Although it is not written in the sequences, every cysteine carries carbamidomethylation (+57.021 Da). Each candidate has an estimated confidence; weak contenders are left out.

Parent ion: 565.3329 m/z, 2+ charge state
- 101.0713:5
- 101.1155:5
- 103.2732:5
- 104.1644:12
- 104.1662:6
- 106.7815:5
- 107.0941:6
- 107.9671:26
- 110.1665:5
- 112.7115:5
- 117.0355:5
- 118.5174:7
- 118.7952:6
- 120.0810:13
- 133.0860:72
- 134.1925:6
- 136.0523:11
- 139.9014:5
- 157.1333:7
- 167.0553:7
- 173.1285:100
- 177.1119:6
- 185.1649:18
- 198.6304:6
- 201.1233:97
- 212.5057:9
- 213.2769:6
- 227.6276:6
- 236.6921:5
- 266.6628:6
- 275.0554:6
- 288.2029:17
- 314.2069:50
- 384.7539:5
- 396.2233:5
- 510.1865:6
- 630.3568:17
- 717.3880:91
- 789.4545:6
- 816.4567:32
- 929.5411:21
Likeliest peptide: SILVSPTGLSR
Posterior probability: 90%
Mods: none | Calculated monoisotopic mass: 1128.6503 Da | Precursor error: +0.9 ppm | Cleavages seen: 4 of 10 | Protein: Ribosomal RNA processing protein 1 homolog B (Rrp1b, Q91YK2) | Position in protein: 668-678 | Taxon: Mus musculus | Neutral mass: 1128.651 Da | Residues whose order the peaks leave open: S1-I2, P6-R11
Fragment ions: 173.1285 -> a2 | 201.1233 -> b2 | 314.2069 -> b3 | 630.3568 -> y6 | 717.3880 -> y7 | 816.4567 -> y8 | 929.5411 -> y9

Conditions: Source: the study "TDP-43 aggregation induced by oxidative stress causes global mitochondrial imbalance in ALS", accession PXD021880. The biological material was derived from Mus musculus. Proteolytic enzyme: trypsin. Data acquired on Q Exactive HF. Fragment m/z values are singly charged equivalents where a charge could be assigned, and as recorded otherwise.